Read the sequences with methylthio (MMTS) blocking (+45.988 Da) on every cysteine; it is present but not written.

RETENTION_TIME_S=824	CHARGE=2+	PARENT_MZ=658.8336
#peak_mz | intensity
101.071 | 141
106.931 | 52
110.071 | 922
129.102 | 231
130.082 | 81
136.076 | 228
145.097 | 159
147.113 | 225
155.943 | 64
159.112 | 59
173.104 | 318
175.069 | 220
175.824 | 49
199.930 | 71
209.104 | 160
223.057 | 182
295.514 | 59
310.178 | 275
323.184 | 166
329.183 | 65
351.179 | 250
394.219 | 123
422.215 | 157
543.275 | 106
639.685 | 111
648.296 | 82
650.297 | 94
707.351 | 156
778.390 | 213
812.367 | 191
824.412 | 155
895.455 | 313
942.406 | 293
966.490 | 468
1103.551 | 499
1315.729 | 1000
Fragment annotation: 147.113 (y1 +K), 310.178 (y2 +Y), 824.412 (y7), 895.455 (y8 +A), 966.490 (y9 +A), 1103.551 (y10 +H), 351.179 (b4), 422.215 (b5 +A), 707.351 (b8 +ADV), 778.390 (b9 +A), 129.102 (y1-H2O), 543.275 (y10-H2O 2+), 323.184 (a4), 394.219 (a5), 209.104 (int(HA)), 101.071 (immonium Q), 110.071 (immonium H), 136.076 (immonium Y)
Possible sequences:
1. GGVHAADVATQYK 0.99
Mods: none; Calculated monoisotopic mass: 1315.6521 Da; Error: +0.4 ppm; Cleavages seen: 8 of 12; Observed mass: 1315.653 Da

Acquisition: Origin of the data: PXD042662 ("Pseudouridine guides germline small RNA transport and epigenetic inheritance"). The analysed material came from Arabidopsis thaliana. Sample details: extract: anti-GFP immunoprecipitation. The proteins were cleaved with trypsin. Instrument = Orbitrap Exploris 480.